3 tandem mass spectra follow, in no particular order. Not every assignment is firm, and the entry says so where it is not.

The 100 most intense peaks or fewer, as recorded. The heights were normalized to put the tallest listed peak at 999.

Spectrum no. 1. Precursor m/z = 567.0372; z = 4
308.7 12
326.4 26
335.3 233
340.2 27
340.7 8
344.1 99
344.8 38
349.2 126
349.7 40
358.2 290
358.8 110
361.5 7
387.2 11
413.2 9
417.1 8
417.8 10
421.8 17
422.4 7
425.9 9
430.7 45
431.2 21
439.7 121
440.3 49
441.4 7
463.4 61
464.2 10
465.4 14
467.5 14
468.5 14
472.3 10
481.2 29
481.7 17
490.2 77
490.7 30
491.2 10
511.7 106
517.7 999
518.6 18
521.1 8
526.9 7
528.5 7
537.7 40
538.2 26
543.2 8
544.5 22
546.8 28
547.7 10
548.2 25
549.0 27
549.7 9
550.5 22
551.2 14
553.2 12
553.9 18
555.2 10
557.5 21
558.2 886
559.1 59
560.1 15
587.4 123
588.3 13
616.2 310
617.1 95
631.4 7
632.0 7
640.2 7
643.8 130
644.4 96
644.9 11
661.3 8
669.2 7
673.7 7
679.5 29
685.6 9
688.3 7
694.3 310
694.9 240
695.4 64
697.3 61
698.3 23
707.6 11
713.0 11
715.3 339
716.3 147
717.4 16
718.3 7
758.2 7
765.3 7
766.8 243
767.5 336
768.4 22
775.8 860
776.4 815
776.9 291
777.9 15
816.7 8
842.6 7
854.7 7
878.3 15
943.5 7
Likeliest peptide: no peptide assigned
Neutral mass: 2264.120 Da

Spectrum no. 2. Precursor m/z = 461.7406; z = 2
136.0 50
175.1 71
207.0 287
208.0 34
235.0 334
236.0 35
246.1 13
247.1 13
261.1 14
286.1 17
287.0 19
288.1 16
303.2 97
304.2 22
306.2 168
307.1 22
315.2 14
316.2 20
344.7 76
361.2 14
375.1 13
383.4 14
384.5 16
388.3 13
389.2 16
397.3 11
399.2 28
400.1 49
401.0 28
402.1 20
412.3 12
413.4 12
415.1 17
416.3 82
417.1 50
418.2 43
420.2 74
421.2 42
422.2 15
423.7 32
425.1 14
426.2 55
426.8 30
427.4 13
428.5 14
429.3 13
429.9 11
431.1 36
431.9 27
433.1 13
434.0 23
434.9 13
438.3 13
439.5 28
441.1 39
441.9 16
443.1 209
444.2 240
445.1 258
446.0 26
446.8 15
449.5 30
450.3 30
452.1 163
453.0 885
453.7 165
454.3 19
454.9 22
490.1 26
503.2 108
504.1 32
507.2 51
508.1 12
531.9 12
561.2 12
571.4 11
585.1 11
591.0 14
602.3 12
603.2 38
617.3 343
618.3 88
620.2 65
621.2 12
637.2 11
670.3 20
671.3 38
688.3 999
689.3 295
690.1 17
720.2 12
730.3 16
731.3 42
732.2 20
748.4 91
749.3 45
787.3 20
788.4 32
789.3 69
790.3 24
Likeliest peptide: FSASNQLR - fair, 65% or something else - speculative, 35%
Neutral mass: 921.467 Da
Labelled peaks:
175.1	y1 +R
416.3	y3 +QL
617.3	y5 +SN
688.3	y6 +A
235.0	b2 +FS
306.2	b3 +A
507.2	b5 +SN
748.4	b7 +QL
399.2	y3-NH3
670.3	y6-H2O
671.3	y6-NH3
490.1	b5-NH3
731.3	b7-NH3
207.0	a2
453.0	p-H2O++
508.1	b5 iso1
618.3	y5 iso1
689.3	y6 iso1
732.2	b7-NH3 iso1
749.3	b7 iso1

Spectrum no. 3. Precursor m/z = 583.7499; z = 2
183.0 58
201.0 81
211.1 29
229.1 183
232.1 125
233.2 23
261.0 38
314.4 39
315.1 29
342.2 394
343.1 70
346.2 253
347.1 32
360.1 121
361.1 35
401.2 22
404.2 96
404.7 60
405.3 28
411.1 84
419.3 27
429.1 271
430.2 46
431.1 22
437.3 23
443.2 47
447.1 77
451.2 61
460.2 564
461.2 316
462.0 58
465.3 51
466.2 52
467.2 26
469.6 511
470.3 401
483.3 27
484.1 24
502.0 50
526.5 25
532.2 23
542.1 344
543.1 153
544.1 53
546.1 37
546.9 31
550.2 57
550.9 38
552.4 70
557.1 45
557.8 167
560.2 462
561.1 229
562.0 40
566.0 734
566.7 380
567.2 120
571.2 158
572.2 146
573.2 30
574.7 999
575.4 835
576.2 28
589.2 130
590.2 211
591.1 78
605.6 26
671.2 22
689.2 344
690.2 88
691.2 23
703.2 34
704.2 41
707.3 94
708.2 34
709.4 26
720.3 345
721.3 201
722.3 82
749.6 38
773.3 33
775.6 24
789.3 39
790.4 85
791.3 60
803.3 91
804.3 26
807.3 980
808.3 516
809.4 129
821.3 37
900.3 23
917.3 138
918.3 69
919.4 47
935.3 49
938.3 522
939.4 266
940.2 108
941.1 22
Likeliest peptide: EVMSMENNGR - firm, 99%
Precursor mass error: -0.3 ppm
Explained intensity: 57%
Backbone bonds with an ion: 7 of 9
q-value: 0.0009
From protein: Inter-alpha-trypsin inhibitor heavy chain H1 (ITIH1, P19827)
Taxon: Homo sapiens
Neutral mass: 1165.485 Da
Peptide ends: one end was not made by the enzyme
Labelled peaks:
232.1	y2 +GR
346.2	y3 +N
460.2	y4 +N
589.2	y5 +E
720.3	y6 +M
807.3	y7 +S
404.2	y7++
938.3	y8 +M
469.6	y8++
229.1	b2 +EV
360.1	b3 +M
447.1	b4 +S
707.3	b6 +ME
821.3	b7 +N
935.3	b8 +N
443.2	y4-NH3
789.3	y7-H2O
790.4	y7-NH3
211.1	b2-H2O
342.2	b3-H2O
429.1	b4-H2O
560.2	b5-H2O
689.2	b6-H2O
803.3	b7-H2O
917.3	b8-H2O
201.0	a2
574.7	p-H2O++
361.1	b3 iso1
561.1	b5-H2O iso1
690.2	b6-H2O iso1
708.2	b6 iso1
721.3	y6 iso1
808.3	y7 iso1
939.4	y8 iso1

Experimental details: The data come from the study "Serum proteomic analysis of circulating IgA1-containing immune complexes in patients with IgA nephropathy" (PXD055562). Sample origin: Homo sapiens. The peptides come from proteins digested with trypsin. Acquisition instrument: LTQ Orbitrap Velos. Fragment tolerance: 0.5 m/z.